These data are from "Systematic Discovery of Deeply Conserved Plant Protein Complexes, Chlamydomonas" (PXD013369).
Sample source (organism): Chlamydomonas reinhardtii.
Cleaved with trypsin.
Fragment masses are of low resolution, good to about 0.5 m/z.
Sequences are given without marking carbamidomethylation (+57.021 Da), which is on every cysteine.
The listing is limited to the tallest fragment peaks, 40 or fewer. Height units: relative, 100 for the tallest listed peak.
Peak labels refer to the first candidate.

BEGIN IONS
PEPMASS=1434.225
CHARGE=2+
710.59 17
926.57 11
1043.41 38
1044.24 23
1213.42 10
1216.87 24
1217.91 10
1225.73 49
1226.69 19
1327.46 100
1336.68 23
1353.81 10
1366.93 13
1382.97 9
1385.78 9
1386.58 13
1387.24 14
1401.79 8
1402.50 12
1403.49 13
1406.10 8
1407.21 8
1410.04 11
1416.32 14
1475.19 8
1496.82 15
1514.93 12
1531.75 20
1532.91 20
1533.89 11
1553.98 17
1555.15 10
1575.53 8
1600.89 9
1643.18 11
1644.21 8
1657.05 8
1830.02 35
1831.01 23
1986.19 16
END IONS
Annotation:
* 1327.46 = y26²⁺
* 1225.73 = y12
* 1830.02 = y17
* 1831.01 = y17 iso1
* 1226.69 = y12 iso1
* 1553.98 = y15
* 710.59 = y7
* 1986.19 = y19
* 1496.82 = b15-H2O
* 1514.93 = b15
* 926.57 = y9
* 1555.15 = y15 iso1
* 1353.81 = y13
* 1401.79 = b14
Possible peptides:
#1 VDPVTGEIAGVFESIQPSDTDLGAKPPK (confidence 0.90)
PTMs: none
Bonds covered: 9 of 27
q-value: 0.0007
Order not fixed by the main ion series: V1-D2, P3-A9, G10-V11, F12-E13, P17-D19, T20-D21, L22-K28